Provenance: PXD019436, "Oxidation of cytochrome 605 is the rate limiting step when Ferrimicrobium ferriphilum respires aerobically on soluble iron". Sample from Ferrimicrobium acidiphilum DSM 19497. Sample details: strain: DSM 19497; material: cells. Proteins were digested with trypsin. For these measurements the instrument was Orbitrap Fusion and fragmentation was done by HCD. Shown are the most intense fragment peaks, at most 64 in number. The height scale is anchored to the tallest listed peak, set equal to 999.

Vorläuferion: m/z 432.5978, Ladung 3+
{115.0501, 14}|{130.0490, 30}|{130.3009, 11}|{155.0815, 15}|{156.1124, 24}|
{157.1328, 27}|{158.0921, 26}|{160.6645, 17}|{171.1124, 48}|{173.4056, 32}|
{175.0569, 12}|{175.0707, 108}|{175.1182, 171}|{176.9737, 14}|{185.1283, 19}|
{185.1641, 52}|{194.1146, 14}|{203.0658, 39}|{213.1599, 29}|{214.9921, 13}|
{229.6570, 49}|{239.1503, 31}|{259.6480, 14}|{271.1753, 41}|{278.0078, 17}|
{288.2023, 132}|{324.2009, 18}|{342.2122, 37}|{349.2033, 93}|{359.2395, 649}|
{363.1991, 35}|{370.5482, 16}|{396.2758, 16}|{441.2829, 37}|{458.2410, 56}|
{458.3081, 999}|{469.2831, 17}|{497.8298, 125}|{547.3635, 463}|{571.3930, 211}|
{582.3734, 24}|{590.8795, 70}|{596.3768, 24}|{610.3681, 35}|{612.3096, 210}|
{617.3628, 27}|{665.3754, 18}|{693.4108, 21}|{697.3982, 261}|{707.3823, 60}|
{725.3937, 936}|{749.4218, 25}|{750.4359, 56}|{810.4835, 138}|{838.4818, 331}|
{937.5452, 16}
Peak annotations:
175.1182 → y1 +R
288.2023 → y2 +L
359.2395 → y3 +A
458.3081 → y4 +V
229.6570 → y4²⁺
571.3930 → y5 +I
497.8298 → y9²⁺
547.3635 → y10²⁺ +V
590.8795 → y11²⁺ +S
203.0658 → b2 +DS
612.3096 → b6
725.3937 → b7 +L
363.1991 → b7²⁺
838.4818 → b8 +I
937.5452 → b9 +V
158.0921 → y1-NH3
271.1753 → y2-NH3
342.2122 → y3-NH3
441.2829 → y4-NH3
707.3823 → b7-H2O
175.0707 → a2
697.3982 → a7
810.4835 → a8
155.0815 → internal PG
157.1328 → internal AL-CO
171.1124 → internal GL
185.1283 → internal AL
185.1641 → internal IV-CO
213.1599 → internal IV
ID: DSVRPGLIVALR
Assignment confidence: 0.99
Mods: none
Precursor error: -0.4 ppm
Matched intensity: 89%
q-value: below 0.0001
Observed mass: 1294.772 Da
Termini: one end was not made by the enzyme